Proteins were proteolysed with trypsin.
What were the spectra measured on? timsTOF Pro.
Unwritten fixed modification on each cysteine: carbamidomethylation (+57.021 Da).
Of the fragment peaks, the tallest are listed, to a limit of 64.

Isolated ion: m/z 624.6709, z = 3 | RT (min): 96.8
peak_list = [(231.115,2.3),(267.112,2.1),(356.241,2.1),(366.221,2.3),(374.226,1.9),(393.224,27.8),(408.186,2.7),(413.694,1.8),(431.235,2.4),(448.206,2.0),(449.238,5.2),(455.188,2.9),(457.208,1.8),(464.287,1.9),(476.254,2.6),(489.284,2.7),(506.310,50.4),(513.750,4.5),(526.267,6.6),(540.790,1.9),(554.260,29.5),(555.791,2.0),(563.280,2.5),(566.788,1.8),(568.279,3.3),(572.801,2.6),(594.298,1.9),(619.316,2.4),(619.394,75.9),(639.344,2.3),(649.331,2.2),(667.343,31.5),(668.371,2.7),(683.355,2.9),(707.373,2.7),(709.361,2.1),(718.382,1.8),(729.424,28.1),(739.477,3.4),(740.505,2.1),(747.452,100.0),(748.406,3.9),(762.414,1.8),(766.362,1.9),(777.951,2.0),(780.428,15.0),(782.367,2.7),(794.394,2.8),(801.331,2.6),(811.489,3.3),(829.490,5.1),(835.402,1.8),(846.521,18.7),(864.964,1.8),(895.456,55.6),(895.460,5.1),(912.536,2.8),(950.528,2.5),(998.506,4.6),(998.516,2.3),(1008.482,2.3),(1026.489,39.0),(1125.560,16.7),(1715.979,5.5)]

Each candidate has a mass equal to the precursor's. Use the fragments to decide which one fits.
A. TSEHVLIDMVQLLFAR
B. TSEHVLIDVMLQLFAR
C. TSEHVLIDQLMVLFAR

The answer is A.

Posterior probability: 99%
Peak assignments: 393.22: y3, 506.31: y4, 619.39: y5, 747.45: y6, 374.23: y6++, 846.52: y7, 489.28: y8++, 777.95: y13++, 455.19: b4, 554.26: b5, 667.34: b6, 780.43: b7, 895.46: b8, 1026.49: b9, 513.75: b9++, 1125.56: b10, 563.28: b10++, 829.49: y7-NH3, 649.33: b6-H2O, 762.41: b7-H2O, 1008.48: b9-H2O, 526.27: a5, 639.34: a6, 231.12: MV internal